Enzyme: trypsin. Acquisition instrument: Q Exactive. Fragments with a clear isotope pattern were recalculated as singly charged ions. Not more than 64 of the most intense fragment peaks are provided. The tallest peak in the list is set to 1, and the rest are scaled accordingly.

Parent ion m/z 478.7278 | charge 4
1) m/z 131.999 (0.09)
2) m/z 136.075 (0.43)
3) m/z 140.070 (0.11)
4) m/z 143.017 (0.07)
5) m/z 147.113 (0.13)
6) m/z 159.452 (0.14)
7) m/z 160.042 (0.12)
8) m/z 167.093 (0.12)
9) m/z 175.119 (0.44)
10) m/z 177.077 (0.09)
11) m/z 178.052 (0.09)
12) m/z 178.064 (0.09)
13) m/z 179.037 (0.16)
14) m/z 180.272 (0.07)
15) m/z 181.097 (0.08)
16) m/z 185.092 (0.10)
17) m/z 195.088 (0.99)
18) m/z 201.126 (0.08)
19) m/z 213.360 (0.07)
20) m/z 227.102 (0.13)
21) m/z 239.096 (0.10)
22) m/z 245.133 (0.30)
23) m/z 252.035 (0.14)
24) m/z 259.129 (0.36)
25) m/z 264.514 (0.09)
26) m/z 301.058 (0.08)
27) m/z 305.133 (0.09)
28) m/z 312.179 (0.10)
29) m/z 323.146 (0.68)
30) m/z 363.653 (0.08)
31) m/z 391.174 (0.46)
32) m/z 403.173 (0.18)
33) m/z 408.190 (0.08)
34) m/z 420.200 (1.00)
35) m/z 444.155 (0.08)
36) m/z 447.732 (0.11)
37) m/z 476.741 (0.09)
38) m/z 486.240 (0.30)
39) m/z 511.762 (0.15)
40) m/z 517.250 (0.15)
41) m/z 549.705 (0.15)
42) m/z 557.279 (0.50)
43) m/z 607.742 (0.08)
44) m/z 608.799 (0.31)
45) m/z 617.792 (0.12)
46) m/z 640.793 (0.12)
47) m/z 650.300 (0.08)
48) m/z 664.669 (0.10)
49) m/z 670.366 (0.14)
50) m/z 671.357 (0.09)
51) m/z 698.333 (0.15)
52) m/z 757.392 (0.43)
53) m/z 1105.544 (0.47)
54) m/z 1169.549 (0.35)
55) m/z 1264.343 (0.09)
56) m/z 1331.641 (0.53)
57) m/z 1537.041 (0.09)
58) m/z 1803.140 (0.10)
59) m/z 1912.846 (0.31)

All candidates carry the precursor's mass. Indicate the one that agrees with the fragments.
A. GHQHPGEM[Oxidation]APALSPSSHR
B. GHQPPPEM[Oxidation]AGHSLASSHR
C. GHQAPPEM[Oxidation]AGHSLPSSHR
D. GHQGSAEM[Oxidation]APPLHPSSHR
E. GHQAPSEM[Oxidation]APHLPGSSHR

GHQPPPEM[Oxidation]AGHSLASSHR, listed as B. b and y ions with a match: 5 for A, 15 for B, 5 for C, 5 for D and 5 for E.

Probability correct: 0.99
Matched peaks: 167.093: a2+; 175.119: y1+; 177.077: b2-H2O+; 195.088: b2+; 227.102: int PE; 259.129: b5++; 305.133: b3-H2O+; 312.179: y2+; 323.146: b3+; 403.173: b4-NH3+; 420.200: b4+; 447.732: y8++; 486.240: y4+; 511.762: y10++; 517.250: b5+; 557.279: y5+; 640.793: y12-H2O++; 670.366: y6+; 698.333: y13++; 757.392: y7+; 1105.544: y11-CH4SO+; 1169.549: y11+; 1331.641: y13-CH4SO+